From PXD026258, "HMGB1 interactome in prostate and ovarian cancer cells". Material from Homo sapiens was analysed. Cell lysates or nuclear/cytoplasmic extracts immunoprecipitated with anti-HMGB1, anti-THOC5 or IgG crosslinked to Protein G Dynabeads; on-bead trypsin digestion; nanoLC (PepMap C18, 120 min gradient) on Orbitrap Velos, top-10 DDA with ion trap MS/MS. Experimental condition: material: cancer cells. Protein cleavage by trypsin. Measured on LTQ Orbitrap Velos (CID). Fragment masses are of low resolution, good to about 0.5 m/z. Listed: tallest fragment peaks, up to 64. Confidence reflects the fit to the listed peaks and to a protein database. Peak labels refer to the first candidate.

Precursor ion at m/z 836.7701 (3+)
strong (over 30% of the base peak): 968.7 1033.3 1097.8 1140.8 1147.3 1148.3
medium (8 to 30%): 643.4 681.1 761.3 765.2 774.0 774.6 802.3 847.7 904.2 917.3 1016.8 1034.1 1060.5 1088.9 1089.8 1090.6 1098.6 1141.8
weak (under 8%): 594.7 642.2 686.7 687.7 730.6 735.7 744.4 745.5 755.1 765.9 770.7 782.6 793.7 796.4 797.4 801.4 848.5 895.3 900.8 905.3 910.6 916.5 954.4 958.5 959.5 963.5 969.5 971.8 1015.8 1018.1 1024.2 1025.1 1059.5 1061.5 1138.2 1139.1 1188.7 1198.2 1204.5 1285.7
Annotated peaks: 681.1 [y11++], 730.6 [y12++ +V], 774.0 [y13++ +S], 847.7 [y14++ +F], 904.2 [y15++ +L], 968.7 [y16++ +E], 1033.3 [y17++ +E], 1097.8 [y18++ +E], 1147.3 [y19++ +V], 797.4 [b7-H2O+], 765.2 [y19+++ or y13-H2O++]
Likeliest peptide: SQVEEELFSVRVQMEELSKLK (99%)
PTMs: none
Elemental formula: C109H182N28O37S
Theoretical neutral mass: 2507.2941 Da
Mass error: -2.3 ppm
From protein: Plectin (PLEC, Q15149)
Species: Homo sapiens
Precursor neutral mass: 2507.288 Da